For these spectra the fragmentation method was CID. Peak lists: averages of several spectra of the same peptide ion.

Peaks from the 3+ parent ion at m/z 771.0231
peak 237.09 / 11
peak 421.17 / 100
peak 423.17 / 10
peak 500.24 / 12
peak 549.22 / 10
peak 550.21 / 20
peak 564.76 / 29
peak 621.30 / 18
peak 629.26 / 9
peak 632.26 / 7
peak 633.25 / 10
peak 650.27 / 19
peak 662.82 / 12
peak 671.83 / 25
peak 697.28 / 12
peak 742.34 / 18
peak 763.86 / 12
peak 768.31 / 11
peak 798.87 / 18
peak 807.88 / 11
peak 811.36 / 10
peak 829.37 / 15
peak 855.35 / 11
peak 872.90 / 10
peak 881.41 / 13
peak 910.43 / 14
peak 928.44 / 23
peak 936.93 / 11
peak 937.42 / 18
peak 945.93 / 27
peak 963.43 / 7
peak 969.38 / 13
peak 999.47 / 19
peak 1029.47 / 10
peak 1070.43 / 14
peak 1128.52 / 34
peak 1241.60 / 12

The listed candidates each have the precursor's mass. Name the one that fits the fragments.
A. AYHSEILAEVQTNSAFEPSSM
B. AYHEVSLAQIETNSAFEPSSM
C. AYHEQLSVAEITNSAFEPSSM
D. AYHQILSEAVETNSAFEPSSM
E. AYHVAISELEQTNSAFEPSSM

AYHEQLSVAEITNSAFEPSSM (C).

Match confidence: 99%
Fragment assignments: y(2) (237.09) | y(4) (421.17) | b(9)(2+) (500.24) | y(5) (550.21) | b(10)(2+) (564.76) | b(11)(2+) (621.30) | b(5) (629.26) | b(12)-H2O(2+) (662.82) | b(12)(2+) (671.83) | y(6) (697.28) | b(6) (742.34) | y(7) (768.31) | b(15)-H2O(2+) (798.87) | b(15)(2+) (807.88) | b(7)-H2O (811.36) | b(7) (829.37) | y(8) (855.35) | b(16)-NH3(2+) (872.90) | b(16)(2+) (881.41) | b(8)-H2O (910.43) | b(8) (928.44) | b(17)-H2O(2+) (936.93) | b(17)-NH3(2+) (937.42) | b(17)(2+) (945.93) | y(9) (969.38) | b(9) (999.47) | b(19)-NH3(2+) (1029.47) | y(10) (1070.43) | b(10) (1128.52) | b(11) (1241.60)